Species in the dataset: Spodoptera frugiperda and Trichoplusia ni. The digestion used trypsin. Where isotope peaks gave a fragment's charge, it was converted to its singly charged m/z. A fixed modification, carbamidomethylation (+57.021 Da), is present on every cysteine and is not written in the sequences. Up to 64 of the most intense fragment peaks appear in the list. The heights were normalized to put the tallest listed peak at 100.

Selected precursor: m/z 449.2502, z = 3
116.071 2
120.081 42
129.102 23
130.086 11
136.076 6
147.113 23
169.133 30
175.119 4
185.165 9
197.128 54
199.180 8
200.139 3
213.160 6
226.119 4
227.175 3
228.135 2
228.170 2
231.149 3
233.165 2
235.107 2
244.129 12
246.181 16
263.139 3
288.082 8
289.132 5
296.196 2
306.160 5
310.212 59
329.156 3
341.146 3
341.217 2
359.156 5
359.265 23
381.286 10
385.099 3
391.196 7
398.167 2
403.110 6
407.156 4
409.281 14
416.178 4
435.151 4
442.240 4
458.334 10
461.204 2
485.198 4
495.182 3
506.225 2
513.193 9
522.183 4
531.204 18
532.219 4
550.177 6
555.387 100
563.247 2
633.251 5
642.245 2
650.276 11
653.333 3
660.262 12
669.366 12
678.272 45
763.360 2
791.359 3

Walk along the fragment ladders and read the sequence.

The uncharged mass of the precursor at m/z 449.2502 (3+) is 1344.729 Da.

y ladder from the C-terminus, baseline water + proton = 19.018:
y1 147.113: +128.095 = K
y2 246.181: +99.068 = V
y3 359.265: +113.084 = L/I
y4 458.334: +99.069 = V
y5 555.387: +97.053 = P
Beyond the last y ion, up to the whole peptide (MH+): 790.35 = a gap of unknown composition

Reading the b ions from the N-terminus, with a proton (1.007) as the start:
b2 244.129: +243.122 = a gap that could be D + K, or R + S
b3 359.156: +115.027 = maybe D
b4 416.178: +57.022 = G
b5 531.204: +115.026 = D
b6 678.272: +147.068 = F
b7 791.359: +113.087 = L/I

These steps get as far as <243.122><115.027>GDFLPVLVK, leaving the gaps open. Read L as L or I.

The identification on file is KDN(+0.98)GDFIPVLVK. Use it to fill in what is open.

The gap of 243.122 is KD, calculated 243.122.
The gap of 115.027 is N(+0.98), calculated 115.027.
Peptide mass: 1344.729 Da (calculated).

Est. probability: 99%
Peak assignments:
| m/z | ion |
|---|---|
| 147.11 | y1 |
| 246.18 | y2 |
| 359.27 | y3 |
| 458.33 | y4 |
| 555.39 | y5 |
| 244.13 | b2 |
| 359.16 | b3 |
| 416.18 | b4 |
| 531.20 | b5 |
| 678.27 | b6 |
| 791.36 | b7 |
| 129.10 | y1-H2O |
| 130.09 | y1-NH3 |
| 228.17 | y2-H2O |
| 226.12 | b2-H2O |
| 341.15 | b3-H2O |
| 398.17 | b4-H2O |
| 513.19 | b5-H2O |
| 660.26 | b6-H2O |
| 650.28 | a6 |
| 763.36 | a7 |
| 169.13 | internal-PV-CO |
| 185.17 | internal-VL-CO |
| 197.13 | internal-PV |
| 213.16 | internal-VL |
| 288.08 | internal-DN(+0.98)G |
| 310.21 | internal-IPV |
| 403.11 | internal-DN(+0.98)GD |
| 409.28 | internal-PVLV |
| 435.15 | internal-N(+0.98)GDF |
| 120.08 | Imm-F |